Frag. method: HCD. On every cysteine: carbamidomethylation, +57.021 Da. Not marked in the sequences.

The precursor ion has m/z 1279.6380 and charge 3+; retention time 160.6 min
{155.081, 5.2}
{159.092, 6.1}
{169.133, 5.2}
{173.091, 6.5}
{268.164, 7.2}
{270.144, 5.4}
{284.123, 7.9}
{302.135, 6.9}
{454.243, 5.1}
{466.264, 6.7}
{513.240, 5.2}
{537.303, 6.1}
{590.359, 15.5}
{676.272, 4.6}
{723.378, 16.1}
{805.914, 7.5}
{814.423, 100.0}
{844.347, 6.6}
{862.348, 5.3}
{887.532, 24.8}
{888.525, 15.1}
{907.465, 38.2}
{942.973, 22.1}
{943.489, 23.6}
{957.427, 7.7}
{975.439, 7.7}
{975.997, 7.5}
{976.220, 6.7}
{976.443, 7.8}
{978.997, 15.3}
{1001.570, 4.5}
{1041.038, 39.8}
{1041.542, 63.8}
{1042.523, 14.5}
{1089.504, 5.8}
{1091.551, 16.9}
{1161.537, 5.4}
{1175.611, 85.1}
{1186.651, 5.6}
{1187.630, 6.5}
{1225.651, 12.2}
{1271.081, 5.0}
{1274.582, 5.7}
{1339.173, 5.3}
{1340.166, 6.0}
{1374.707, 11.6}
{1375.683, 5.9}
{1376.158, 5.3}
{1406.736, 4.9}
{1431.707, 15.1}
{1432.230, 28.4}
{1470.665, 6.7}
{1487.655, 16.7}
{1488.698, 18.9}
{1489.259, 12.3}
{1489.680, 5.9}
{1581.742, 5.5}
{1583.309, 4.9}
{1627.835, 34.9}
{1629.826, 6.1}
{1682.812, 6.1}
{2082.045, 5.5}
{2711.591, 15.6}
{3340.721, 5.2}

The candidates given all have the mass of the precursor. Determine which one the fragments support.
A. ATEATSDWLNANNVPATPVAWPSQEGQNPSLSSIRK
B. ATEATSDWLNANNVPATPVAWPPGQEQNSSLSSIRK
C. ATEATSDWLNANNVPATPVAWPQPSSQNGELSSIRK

A = ATEATSDWLNANNVPATPVAWPSQEGQNPSLSSIRK. The matched b and y ions number 22 for A, 19 for B and 19 for C.

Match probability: 99%
Peak identities:
155.081	b2-H2O
159.092	Imm-W
173.091	b2
268.164	internal-VPA
270.144	internal-PAT
284.123	b3-H2O
302.135	b3
454.243	internal-PVAW
466.264	internal-PATPV
537.303	internal-PATPVA
590.359	y5
676.272	b7
805.914	y15-NH3++
814.423	y15++
844.347	b8-H2O
862.348	b8
887.532	y8
907.465	y16++
942.973	y17++
957.427	b9-H2O
975.439	b9
976.443	b9 iso1
1001.570	y9
1041.038	y19++
1041.542	y19++ iso1
1089.504	b10
1091.551	y20++
1175.611	y22++
1186.651	y11
1274.582	b12
1339.173	y25++
1374.707	y26++
1431.707	y27++
1470.665	b14-NH3
1487.655	b14
1627.835	y15
1629.826	y30-H2O++